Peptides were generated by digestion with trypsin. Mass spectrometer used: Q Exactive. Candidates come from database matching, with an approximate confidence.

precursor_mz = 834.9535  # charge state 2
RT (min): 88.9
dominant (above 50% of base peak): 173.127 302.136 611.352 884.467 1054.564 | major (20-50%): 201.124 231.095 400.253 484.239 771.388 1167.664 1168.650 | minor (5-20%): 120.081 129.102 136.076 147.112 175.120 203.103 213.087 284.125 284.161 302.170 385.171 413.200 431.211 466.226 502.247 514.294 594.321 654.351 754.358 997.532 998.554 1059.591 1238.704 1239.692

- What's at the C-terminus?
  Residue: lysine (K).

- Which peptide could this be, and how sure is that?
  TVTEALGILC(cam)PNGPVK
Confidence: 0.99

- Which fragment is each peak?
  147.112 [y1], 400.253 [y4], 514.294 [y5], 611.352 [y6], 771.388 [y7], 884.467 [y8], 997.532 [y9], 1054.564 [y10], 1167.664 [y11], 1238.704 [y12], 201.124 [b2], 302.170 [b3], 431.211 [b4], 502.247 [b5], 129.102 [y1-H2O], 594.321 [y6-NH3], 754.358 [y7-NH3], 284.161 [b3-H2O], 413.200 [b4-H2O], 484.239 [b5-H2O], 654.351 [b7-H2O], 173.127 [a2], 203.103 [internal TE-CO], 213.087 [internal TE-H2O], 231.095 [internal TE], 284.125 [internal TEA-H2O], 302.136 [internal TEA]

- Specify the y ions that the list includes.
  y1, y4, y5, y6, y7, y8, y9, y10, y11 and y12.

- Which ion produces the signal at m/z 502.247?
  Ion b5 is the peak at m/z 502.247: the first 5 residues (TVTEA), charge 1+.

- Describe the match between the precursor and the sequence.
  The expected m/z is 834.9531, making the error +0.5 ppm.

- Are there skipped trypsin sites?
  No missed cleavages.